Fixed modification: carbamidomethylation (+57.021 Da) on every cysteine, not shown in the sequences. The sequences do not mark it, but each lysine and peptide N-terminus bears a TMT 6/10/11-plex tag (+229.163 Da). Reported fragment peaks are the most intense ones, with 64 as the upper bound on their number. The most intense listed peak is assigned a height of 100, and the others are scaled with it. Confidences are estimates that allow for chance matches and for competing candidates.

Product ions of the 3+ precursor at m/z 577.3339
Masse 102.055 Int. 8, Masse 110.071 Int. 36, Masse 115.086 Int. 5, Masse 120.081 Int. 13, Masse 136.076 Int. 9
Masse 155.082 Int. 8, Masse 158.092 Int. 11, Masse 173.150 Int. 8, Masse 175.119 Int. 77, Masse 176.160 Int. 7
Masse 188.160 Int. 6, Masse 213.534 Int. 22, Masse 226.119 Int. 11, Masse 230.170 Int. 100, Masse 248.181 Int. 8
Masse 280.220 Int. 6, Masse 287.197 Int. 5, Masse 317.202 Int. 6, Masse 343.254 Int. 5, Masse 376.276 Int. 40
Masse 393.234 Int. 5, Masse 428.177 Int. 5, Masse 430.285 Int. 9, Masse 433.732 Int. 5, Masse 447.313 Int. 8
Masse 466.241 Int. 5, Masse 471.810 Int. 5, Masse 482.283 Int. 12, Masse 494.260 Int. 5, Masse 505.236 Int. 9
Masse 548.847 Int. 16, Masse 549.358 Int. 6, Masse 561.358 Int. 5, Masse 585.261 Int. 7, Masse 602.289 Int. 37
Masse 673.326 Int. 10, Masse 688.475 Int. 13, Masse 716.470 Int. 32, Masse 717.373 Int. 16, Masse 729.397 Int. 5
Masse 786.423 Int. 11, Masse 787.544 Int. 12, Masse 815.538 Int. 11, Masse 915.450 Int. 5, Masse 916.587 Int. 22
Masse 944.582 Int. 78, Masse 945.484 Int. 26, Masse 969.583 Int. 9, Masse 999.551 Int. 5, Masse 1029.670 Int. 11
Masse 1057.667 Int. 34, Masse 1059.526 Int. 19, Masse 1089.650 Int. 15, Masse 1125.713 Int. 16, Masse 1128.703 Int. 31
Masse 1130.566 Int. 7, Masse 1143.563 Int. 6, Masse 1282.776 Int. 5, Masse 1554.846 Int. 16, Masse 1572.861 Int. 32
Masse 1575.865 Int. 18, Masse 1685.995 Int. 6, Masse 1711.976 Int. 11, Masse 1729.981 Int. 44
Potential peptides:
  KEVELAPGASDR [0.99]
Calculated monoisotopic mass: 1728.9776 Da
Mass error: +1.3 ppm
Explained intensity: 55%
Bond coverage: 9 of 11
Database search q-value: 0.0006
Taxon: Homo sapiens
Order not shown by the fragments: A9-D11
What each peak is:
175.119	y1
505.236	y5
602.289	y6
673.326	y7
915.450	y9
1143.563	y11
716.470	b2
815.538	b3
944.582	b4
1057.667	b5
1128.703	b6
1282.776	b8
158.092	y1-NH3
585.261	y6-NH3
688.475	a2
787.544	a3
916.587	a4
1029.670	a5
1729.981	p
226.119	internal APG
428.177	internal PGASD
102.055	imm E
230.170	cleaved tag

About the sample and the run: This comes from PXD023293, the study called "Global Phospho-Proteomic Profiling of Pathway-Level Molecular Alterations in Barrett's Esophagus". Biological source: Homo sapiens. The sample: material: esophageal biopsy; multiplexed: Barrett's esophagus, paired adjacent normal and non-Barrett's control biopsies. Proteolytic enzyme: trypsin. Measured on Q Exactive HF-X. These are deconvoluted peaks, so an ion of higher charge, the precursor included, can appear at its 1+ m/z.